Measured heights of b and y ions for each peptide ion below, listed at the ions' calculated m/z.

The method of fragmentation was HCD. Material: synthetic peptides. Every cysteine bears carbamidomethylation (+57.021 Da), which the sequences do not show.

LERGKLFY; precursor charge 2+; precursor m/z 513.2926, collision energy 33
182.081 60 y1
243.134 4 b2
292.679 4 b5²⁺
329.150 73 y2
349.221 32 b6²⁺
392.229 7 y6²⁺
399.235 9 b3
422.756 97 b7²⁺
442.234 1 y3
456.257 8 b4
456.751 2 y7²⁺
584.352 87 b5
627.350 3 y5
697.436 100 b6
783.451 6 y6
844.504 32 b7
912.494 7 y7

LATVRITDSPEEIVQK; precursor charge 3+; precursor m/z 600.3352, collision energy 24
147.113 5 y1
185.128 25 b2
275.171 2 y2
286.176 3 b3
374.240 3 y3
378.242 2 b7²⁺
421.735 34 y7²⁺
435.756 2 b8²⁺
465.251 8 y8²⁺
479.272 5 b9²⁺
487.324 3 y4
592.320 3 b11²⁺
616.366 6 y5
656.841 5 b12²⁺
707.880 6 y12²⁺
745.409 6 y6
757.415 9 y13²⁺
807.938 100 y14²⁺
842.462 17 y7
843.457 38 y15²⁺
870.504 6 b8
929.494 6 y8
957.536 15 b9
1044.521 3 y9

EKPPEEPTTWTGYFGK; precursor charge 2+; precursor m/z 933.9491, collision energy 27
204.134 3 y2
351.203 4 y3
355.198 1 b3
571.287 2 y5
672.335 2 y6
710.336 2 b6
756.854 3 y13²⁺
805.380 100 y14²⁺
869.428 1 y15²⁺
1157.563 5 y10
1512.701 3 y13
1609.753 3 y14

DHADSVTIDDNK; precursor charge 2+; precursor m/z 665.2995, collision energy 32
147.113 9 y1
253.093 100 b2
261.156 31 y2
324.130 30 b3
376.183 15 y3
439.157 16 b4
491.210 20 y4
526.189 9 b5
604.294 9 y5
607.786 16 y11²⁺
625.258 9 b6
705.341 19 y6
726.305 10 b7
804.410 6 y7
839.389 5 b8
891.442 16 y8
954.416 6 b9
1006.469 26 y9
1069.443 8 b10
1077.506 43 y10
1183.486 2 b11

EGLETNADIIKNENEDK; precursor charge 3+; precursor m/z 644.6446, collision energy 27
147.113 4 y1
187.071 11 b2
262.140 7 y2
300.155 6 b3
391.182 1 y3
429.198 1 b4
438.707 6 y7²⁺
495.249 5 y8²⁺
505.225 3 y4
551.791 7 y9²⁺
609.304 11 y10²⁺
634.268 2 y5
644.823 28 y11²⁺
701.844 46 y12²⁺
748.311 9 y6
752.368 100 y13²⁺
816.889 49 y14²⁺
873.431 7 y15²⁺
876.406 8 y7
901.942 6 y16²⁺
989.490 6 y8
1102.574 2 y9
1217.601 2 y10

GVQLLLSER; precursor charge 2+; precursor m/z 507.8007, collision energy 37
157.097 37 b2
175.119 39 y1
285.156 59 b3
304.162 8 y2
391.194 57 y3
398.240 10 b4
504.278 86 y4
511.324 2 b5
617.362 100 y5
730.446 74 y6
840.483 5 b8
858.504 34 y7

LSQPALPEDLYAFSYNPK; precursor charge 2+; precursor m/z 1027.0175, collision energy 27
244.166 6 y2
329.182 3 b3
358.208 3 y3
426.235 1 b4
497.272 9 b5
521.272 1 y4
608.304 6 y5
610.356 14 b6
722.343 10 y12²⁺
755.372 4 y6
778.885 5 y13²⁺
826.409 6 y7
862.930 26 y15²⁺
926.959 1 y16²⁺
989.473 5 y8
1102.557 5 y9
1217.584 4 y10
1346.626 3 y11
1443.679 100 y12
1556.763 7 y13
1627.800 3 y14
1724.853 16 y15